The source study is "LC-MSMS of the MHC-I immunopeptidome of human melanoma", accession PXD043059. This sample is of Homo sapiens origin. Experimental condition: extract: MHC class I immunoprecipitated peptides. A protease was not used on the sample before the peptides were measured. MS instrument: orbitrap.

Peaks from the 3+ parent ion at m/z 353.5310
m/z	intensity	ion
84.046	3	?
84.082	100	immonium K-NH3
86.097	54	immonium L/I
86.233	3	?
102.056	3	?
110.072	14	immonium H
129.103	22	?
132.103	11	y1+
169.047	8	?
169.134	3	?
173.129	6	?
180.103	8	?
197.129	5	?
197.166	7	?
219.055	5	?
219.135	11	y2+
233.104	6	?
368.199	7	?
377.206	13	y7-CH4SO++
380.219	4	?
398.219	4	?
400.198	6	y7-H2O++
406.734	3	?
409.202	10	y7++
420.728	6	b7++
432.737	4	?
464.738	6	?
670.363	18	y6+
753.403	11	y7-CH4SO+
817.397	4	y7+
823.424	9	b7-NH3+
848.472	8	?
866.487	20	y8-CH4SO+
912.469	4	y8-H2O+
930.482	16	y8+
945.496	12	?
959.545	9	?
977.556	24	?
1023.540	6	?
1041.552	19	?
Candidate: KLM(ox)GTRHSL
Confidence: secure
Mods: oxidation on M3
Elemental formula: C44H79N15O13S
Precursor error: +0.9 ppm
Bond coverage: 5 of 8
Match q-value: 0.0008
Protein's organism: Homo sapiens